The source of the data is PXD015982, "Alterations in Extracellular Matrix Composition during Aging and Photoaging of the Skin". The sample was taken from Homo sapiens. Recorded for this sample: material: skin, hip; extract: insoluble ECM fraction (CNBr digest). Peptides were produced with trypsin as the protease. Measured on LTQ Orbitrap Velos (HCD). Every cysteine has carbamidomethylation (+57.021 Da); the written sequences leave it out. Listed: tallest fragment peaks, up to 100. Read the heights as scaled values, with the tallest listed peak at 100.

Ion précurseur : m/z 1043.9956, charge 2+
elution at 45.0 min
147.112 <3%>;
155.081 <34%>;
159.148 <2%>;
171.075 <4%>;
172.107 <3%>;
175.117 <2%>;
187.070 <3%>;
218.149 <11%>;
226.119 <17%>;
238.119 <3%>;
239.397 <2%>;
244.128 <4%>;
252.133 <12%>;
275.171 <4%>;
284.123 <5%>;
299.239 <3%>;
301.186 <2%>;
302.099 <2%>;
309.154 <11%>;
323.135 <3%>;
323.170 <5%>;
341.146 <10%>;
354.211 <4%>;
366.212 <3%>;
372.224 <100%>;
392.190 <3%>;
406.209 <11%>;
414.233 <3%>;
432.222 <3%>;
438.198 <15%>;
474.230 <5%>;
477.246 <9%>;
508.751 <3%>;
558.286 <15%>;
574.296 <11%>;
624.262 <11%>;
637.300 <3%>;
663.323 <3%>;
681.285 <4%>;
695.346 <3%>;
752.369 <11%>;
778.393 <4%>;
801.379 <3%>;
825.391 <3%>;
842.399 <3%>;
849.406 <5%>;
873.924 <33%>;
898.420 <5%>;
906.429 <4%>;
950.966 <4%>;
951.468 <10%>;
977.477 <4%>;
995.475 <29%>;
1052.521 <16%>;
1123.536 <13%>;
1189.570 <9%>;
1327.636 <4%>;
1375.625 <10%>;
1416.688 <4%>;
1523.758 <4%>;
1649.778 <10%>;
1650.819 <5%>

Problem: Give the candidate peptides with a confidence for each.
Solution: GEPGPPGPAGFAGPPGADGQ(+0.98)PGAK [0.98]

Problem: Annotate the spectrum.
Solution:
| m/z | ion |
|---|---|
| 147.11 | y1 +K |
| 218.15 | y2 +A |
| 275.17 | y3 +G |
| 372.22 | y4 +P |
| 558.29 | y6 +GQ(+0.98) |
| 801.38 | y9 +GAD |
| 898.42 | y10 +P |
| 995.48 | y11 +P |
| 1052.52 | y12 +G |
| 1123.54 | y13 +A |
| 1327.64 | y15 +GF |
| 1649.78 | y19 |
| 825.39 | y19^2 |
| 873.92 | y20^2 +P |
| 950.97 | y22^2 +PG |
| 187.07 | b2 +GE |
| 284.12 | b3 +P |
| 341.15 | b4 +G |
| 438.20 | b5 +P |
| 1189.57 | b14 |
| 354.21 | y4-18 |
| 977.48 | y11-18 |
| 323.14 | b4-18 |
| 155.08 | internal PG |
| 226.12 | internal GPA |
| 252.13 | internal PGP |
| 302.10 | internal DGQ(+0.98) |
| 309.15 | internal GPPG |
| 323.17 | internal PGPA |
| 406.21 | internal PGPPG |
| 477.25 | internal PPGPAG |

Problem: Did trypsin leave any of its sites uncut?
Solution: None were missed.